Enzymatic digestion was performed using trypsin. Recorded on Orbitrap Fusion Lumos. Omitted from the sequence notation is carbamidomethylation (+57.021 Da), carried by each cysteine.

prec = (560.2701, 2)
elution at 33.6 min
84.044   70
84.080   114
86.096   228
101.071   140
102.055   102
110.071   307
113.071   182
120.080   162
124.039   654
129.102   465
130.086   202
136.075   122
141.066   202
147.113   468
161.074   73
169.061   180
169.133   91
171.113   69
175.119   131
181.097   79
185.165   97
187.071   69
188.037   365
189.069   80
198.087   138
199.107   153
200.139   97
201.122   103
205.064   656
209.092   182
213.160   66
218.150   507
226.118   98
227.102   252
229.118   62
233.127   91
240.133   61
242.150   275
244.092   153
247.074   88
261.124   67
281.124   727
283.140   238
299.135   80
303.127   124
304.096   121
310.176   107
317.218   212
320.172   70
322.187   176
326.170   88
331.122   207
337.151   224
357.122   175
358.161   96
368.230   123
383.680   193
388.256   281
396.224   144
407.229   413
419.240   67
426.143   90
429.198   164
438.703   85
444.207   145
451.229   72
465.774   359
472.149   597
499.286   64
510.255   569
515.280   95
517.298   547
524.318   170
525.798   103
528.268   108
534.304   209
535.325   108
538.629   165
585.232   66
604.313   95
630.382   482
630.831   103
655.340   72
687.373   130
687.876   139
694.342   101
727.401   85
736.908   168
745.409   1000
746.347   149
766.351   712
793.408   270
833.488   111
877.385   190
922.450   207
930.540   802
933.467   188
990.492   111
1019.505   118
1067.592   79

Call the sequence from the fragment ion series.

The precursor sits at m/z 560.2701 with charge 2+, so the neutral mass is 1118.526 Da.

y ladder, starting at 19.018 for water plus a proton, read from the C-terminus:
y1 147.113: +128.095 = K
y2 218.150: +71.037 = A
y3 317.218: +99.068 = V
y4 388.256: +71.038 = A
y5 517.298: +129.042 = E
y6 630.382: +113.084 = L/I
y7 745.409: +115.027 = D
y9 933.467: +188.058 = tentatively G + M, order unknown
y10 990.492: +57.025 = G
The last y ion falls 129.04 short of MH+, which corresponds to E

b ions read from the N-terminal end; the starting point is a proton (1.007):
b 187.071: +186.064 = tentatively W, or A + D, or E + G, order unknown
b 244.092: +57.021 = G

Across the two ladders, b 244.092 to the complement of y 745.409: 131.04 = M

EGGMDIEAVAK matches; calculated mass 1118.528 Da. The ladders do not distinguish L from I.

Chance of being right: 99%
Matched peaks: 84.044 imm E-18, 84.080 imm K-17, 86.096 imm L/I, 102.055 a1, 129.102 y1-18, 130.086 y1-17, 147.113 y1, 169.061 b2-18, 187.071 b2, 200.139 y2-18, 201.122 y2-17, 218.150 y2, 242.150 internal AVA, 244.092 b3, 304.096 internal GMD, 317.218 y3, 357.122 b4-18, 358.161 internal DIE, 388.256 y4, 429.198 internal DIEA, 472.149 b5-18, 499.286 y5-18, 517.298 y5, 585.232 b6-18, 630.382 y6, 727.401 y7-18, 745.409 y7, 933.467 y9, 990.492 y10